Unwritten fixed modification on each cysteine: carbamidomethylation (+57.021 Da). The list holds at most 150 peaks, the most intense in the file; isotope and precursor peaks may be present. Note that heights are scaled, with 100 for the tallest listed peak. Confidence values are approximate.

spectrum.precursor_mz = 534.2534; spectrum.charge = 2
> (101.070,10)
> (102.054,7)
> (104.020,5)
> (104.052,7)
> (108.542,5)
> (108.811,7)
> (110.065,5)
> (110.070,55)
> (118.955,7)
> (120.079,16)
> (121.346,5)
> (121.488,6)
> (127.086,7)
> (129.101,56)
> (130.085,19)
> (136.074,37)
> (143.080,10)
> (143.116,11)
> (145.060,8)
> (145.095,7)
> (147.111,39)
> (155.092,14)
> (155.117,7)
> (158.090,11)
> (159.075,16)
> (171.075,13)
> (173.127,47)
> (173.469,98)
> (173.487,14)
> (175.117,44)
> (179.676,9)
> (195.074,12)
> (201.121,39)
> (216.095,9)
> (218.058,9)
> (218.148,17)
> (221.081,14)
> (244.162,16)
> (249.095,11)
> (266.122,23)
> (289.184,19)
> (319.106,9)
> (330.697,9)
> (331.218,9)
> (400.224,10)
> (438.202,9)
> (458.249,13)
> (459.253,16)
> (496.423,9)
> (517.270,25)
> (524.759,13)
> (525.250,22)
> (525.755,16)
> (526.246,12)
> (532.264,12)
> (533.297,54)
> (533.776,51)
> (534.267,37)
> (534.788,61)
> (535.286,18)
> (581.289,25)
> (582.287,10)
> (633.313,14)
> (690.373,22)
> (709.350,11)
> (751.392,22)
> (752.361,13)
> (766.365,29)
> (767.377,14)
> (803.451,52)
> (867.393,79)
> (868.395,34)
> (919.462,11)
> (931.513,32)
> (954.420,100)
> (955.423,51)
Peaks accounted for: y1 +K at 147.111, y2 +A at 218.148, y3 +A at 289.184, y5 +DQ at 532.264, y7 +GY at 752.361, y8 +D at 867.393, y9 +S at 954.420, b2 +IS at 201.121, y1-H2O at 129.101, y1-NH3 at 130.085, y4-NH3 at 400.224, a2 at 173.127, precursor-H2O++ at 525.250, immonium Q at 101.070, immonium Y at 136.074, precursor-H2O++ isotope at 525.755, y8 isotope at 868.395, y9 isotope at 955.423
Hits:
1. ISDGYDQAAK (0.99)
Modified residues: none | Chemical formula: C45H70N12O18 | Monoisotopic mass: 1066.4931 Da | Bond coverage: 7 of 9 | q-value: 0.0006 | Residues the ladder does not order: G4-Y5, D6-Q7

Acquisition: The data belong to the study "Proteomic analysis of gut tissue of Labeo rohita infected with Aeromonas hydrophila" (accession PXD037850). Sample from Labeo rohita. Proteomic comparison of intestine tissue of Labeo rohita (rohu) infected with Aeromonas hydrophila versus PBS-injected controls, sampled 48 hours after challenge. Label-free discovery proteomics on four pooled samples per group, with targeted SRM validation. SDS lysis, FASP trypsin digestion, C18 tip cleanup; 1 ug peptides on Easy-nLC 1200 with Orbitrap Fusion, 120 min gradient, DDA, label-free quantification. Recorded for this sample: material: intestine tissue; treatment: vehicle (PBS injection); time: 48 hours post infection. Protein cleavage by trypsin. Acquired on Orbitrap Fusion with HCD.